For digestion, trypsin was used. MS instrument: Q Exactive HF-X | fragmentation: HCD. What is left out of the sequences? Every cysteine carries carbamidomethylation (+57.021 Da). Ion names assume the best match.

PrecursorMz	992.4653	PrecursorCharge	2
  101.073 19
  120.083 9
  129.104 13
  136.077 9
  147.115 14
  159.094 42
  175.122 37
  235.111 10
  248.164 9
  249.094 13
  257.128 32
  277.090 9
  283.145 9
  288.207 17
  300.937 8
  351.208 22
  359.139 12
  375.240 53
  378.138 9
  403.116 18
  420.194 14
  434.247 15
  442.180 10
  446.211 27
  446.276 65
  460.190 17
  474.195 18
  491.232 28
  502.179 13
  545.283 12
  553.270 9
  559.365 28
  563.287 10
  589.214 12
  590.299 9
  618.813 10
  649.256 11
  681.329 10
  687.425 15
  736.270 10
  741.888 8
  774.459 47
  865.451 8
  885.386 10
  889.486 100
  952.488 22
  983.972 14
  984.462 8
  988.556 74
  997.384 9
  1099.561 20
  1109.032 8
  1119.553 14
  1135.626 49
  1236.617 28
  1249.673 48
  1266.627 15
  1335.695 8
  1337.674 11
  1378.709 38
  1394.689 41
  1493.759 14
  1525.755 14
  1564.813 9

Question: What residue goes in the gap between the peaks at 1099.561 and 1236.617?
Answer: Gap 137.056: histidine (H), residue mass 137.059.

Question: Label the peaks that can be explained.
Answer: 101.073 imm Q, 120.083 imm F, 129.104 y1-H2O, 147.115 y1, 351.208 y3, 403.116 b4, 553.270 y5, 618.813 y11++, 649.256 b6, 681.329 y6, 741.888 y13++, 865.451 y8, 885.386 b8, 952.488 y9, 1099.561 y10, 1236.617 y11, 1335.695 y12, 1564.813 y14-NH3

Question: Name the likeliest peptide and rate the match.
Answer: DGDDVFVHFSAIQSDGFK (confidence 0.90)

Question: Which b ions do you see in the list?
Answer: b4, b6 and b8.